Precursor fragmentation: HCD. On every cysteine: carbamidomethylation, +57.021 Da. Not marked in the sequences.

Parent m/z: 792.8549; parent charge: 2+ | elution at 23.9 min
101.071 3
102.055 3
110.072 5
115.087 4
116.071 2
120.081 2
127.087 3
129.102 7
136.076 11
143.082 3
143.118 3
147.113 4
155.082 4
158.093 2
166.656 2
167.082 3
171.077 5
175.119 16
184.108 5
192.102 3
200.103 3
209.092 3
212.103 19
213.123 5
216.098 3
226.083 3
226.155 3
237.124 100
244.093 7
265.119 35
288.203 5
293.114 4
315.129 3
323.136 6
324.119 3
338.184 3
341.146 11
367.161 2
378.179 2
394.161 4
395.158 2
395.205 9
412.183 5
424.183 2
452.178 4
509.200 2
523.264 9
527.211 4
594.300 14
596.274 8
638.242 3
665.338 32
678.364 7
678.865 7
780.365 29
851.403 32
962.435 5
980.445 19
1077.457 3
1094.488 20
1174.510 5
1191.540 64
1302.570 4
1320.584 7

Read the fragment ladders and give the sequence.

Precursor at m/z 792.8549 and 2+, hence neutral mass 1583.695 Da.

y ions read from the C-terminal end; the starting point is water plus a proton (19.018):
y1 175.119: +156.101 = R
y2 338.184: +163.065 = Y
y3 395.205: +57.021 = G
y4 523.264: +128.059 = Q
y5 594.300: +71.036 = A
y6 665.338: +71.038 = A
y7 780.365: +115.027 = D
y8 851.403: +71.038 = A
y9 980.445: +129.042 = E
y10 1094.488: +114.043 = N
y11 1191.540: +97.052 = P
y12 1320.584: +129.044 = E
Gap from the last y ion to MH+: 264.12 = maybe T + Y; order not shown

b ions in order from the N-terminus, measured from a proton (1.007):
b2 265.119: +264.112 = maybe T + Y; order not shown
b3 394.161: +129.042 = E

Together the steps give {264.112}EPNEADAAQGYR, with each open stretch written as its mass.

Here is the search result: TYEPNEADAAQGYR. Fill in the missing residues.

TY accounts for the 264.112 gap (calc. 264.111).
The peptide's calculated mass is 1583.685 Da.

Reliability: 0.99
Fragment ions: 101.07: Imm-Q; 102.06: Imm-E; 115.09: AA-CO internal; 136.08: Imm-Y; 143.08: AA internal; 158.09: y1-NH3; 175.12: y1; 184.11: PN-CO internal; 200.10: AQ internal; 212.10: PN internal; 216.10: NE-CO internal; 226.08: NE-H2O internal; 237.12: a2; 244.09: NE internal; 265.12: b2; 293.11: YE internal; 315.13: NEA internal; 323.14: EPN-H2O internal; 338.18: y2; 341.15: EPN internal; 378.18: y3-NH3; 394.16: b3; 395.21: y3; 412.18: PNEA internal; 523.26: y4; 527.21: PNEAD internal; 594.30: y5; 596.27: y11++; 665.34: y6; 780.37: y7; 851.40: y8; 962.44: y9-H2O; 980.45: y9; 1077.46: y10-NH3; 1094.49: y10; 1174.51: y11-NH3; 1191.54: y11; 1302.57: y12-H2O; 1320.58: y12